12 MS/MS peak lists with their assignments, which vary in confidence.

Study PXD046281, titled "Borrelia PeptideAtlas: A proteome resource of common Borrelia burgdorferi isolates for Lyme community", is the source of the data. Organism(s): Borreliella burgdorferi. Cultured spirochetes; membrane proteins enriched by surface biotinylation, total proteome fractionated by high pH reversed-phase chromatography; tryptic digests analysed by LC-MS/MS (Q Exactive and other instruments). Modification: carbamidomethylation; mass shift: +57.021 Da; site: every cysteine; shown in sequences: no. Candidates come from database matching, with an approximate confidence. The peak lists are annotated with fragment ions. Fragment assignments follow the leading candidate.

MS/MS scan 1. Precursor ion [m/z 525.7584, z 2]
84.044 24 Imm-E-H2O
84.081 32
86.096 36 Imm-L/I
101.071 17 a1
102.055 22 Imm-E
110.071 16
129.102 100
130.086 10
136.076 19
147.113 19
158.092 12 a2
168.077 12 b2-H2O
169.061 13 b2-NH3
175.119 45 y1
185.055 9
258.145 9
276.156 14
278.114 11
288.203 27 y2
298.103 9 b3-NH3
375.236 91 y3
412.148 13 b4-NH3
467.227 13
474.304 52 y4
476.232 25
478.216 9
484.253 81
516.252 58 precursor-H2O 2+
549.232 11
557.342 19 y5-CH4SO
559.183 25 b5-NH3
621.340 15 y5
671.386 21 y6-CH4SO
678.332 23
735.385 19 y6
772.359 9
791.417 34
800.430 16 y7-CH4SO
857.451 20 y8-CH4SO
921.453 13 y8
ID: QGENM(+15.99)VSIR with an M+1 precursor
P(correct): 99%
Modifications: oxidation on M5
Calculated mass: 1048.4971 Da

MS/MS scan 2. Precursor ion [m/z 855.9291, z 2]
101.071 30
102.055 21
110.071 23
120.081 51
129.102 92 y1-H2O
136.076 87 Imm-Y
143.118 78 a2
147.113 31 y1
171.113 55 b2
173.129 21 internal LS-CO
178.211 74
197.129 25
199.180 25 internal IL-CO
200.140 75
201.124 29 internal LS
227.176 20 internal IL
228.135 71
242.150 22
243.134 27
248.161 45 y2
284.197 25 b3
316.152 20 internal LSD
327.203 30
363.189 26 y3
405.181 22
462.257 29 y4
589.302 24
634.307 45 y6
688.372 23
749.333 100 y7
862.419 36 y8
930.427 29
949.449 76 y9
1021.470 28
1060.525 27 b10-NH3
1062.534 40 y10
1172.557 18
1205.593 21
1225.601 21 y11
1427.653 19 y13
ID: GILSDYLSLN(+0.98)GDVDTK
P(correct): 99%
Modifications: deamidation on N10
Calculated mass: 1709.8360 Da
Precursor error: +4.5 ppm

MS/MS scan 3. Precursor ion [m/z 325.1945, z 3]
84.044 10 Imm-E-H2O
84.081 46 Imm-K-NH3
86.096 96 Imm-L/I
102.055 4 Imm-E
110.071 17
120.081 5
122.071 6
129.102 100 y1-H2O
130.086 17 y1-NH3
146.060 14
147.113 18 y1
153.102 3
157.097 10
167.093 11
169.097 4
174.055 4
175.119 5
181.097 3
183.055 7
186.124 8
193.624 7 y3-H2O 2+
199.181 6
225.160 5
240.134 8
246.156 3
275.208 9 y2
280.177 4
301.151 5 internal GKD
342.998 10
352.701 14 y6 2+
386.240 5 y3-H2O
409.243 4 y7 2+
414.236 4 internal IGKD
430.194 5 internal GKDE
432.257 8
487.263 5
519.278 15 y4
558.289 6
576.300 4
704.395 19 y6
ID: (+42.01)-LIGKDEKK with an M+1 precursor
P(correct): 90%
Modifications: acetylation on the N-terminus
Calculated mass: 971.5651 Da

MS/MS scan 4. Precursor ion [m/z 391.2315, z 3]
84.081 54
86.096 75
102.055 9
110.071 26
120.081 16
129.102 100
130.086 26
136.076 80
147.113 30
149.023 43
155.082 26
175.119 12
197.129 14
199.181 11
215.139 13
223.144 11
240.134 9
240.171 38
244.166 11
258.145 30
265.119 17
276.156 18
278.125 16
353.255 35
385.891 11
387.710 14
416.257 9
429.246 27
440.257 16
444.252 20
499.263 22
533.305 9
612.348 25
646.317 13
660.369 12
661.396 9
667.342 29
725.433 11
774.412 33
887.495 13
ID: unidentified

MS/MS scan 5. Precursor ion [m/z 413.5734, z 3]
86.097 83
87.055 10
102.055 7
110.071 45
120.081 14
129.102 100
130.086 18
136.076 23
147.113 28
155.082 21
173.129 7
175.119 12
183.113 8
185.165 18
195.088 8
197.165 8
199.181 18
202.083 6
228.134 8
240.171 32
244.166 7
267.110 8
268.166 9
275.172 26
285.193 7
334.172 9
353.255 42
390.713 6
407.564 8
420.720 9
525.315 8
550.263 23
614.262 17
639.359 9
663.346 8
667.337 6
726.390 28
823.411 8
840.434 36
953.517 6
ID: unidentified

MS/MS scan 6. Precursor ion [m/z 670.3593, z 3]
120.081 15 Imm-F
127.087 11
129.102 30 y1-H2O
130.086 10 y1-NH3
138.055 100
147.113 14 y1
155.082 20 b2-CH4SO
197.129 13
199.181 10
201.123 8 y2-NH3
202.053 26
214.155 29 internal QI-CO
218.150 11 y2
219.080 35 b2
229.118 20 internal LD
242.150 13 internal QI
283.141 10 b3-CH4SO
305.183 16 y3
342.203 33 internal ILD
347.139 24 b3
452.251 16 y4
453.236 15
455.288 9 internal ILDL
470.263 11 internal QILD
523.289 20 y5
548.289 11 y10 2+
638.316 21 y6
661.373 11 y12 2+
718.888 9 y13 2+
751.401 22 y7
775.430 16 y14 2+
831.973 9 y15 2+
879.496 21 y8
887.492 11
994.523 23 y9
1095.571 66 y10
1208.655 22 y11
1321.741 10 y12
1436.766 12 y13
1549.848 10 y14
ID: AM(+15.99)QILDLITDKLDAFSAK
P(correct): 99%
Modifications: oxidation on M2
Calculated mass: 2008.0551 Da
Precursor error: +0.5 ppm

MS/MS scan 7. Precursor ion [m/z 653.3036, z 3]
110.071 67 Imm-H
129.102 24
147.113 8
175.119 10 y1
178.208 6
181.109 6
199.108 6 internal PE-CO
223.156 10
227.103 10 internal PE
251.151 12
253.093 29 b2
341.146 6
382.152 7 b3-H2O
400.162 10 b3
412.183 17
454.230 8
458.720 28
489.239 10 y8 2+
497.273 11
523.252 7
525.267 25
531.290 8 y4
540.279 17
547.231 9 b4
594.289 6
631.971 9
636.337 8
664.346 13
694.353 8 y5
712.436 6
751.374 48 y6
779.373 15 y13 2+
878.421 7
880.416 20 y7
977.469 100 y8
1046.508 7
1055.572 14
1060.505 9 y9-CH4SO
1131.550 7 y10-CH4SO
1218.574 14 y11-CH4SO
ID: HDFFKSAM(+15.99)PEGYVQER with an M+1 precursor
P(correct): 99%
Modifications: oxidation on M8
Calculated mass: 1955.8836 Da

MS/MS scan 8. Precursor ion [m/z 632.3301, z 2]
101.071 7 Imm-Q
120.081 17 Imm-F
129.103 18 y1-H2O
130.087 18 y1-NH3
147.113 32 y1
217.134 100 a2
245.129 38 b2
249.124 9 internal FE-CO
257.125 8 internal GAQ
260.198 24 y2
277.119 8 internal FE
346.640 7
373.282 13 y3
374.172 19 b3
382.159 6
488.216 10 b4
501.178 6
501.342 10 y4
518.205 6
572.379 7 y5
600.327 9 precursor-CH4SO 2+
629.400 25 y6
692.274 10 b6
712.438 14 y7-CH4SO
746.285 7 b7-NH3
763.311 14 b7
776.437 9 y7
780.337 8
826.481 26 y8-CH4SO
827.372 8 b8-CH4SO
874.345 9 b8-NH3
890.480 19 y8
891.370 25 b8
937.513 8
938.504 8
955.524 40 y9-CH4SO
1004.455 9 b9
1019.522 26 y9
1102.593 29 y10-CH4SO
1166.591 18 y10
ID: PFENM(+15.99)GAQLLK
P(correct): 90%
Modifications: oxidation on M5
Calculated mass: 1262.6329 Da
Precursor error: +10.1 ppm

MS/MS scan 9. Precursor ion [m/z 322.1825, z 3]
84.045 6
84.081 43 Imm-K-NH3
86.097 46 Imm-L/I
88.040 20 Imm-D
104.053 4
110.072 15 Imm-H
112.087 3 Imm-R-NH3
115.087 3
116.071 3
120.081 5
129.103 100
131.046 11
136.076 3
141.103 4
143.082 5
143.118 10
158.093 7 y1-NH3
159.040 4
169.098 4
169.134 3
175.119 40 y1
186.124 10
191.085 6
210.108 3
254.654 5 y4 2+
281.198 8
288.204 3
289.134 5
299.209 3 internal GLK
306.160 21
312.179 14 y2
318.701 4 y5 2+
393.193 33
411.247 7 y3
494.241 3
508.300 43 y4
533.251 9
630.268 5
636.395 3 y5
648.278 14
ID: (+42.01)-DGLKPVHR with an M+1 precursor
P(correct): 90%
Modifications: acetylation on the N-terminus
Calculated mass: 962.5298 Da

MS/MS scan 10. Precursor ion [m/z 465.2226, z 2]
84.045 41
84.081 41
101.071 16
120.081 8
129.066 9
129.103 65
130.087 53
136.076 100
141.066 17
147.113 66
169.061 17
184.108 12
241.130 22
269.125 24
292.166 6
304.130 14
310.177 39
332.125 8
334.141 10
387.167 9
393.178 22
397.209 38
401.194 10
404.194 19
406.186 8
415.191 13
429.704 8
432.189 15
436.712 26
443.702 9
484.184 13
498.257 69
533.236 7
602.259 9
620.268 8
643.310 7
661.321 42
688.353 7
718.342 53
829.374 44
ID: unassigned

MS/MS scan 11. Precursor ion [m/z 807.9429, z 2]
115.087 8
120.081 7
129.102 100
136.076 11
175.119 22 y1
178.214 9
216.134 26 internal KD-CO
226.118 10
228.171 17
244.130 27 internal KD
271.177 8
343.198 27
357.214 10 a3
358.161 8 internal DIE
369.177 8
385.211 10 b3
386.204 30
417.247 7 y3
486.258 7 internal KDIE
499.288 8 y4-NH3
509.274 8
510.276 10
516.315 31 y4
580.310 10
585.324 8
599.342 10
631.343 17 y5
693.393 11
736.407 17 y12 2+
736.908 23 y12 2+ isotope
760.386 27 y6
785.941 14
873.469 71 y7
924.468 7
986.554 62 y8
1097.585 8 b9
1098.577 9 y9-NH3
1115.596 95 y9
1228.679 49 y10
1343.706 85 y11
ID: (+42.01)-VKDIEILEDVIER with an M+2 precursor
P(correct): 90%
Modifications: acetylation on the N-terminus
Calculated mass: 1611.8720 Da

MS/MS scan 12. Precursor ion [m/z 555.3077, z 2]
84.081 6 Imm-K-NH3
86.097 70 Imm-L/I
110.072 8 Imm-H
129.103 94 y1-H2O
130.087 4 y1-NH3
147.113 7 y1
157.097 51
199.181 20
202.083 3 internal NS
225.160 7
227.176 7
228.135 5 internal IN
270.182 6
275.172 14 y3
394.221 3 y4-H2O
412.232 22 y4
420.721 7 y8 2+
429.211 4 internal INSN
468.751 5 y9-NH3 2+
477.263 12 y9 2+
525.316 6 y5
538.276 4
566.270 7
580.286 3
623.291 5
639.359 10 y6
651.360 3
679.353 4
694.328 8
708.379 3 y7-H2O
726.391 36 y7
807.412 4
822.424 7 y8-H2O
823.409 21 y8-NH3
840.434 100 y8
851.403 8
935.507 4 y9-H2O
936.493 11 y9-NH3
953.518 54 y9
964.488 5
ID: (+42.01)-IINSNLHGAK with an M+1 precursor
P(correct): 90%
Modifications: acetylation on the N-terminus
Calculated mass: 1107.6037 Da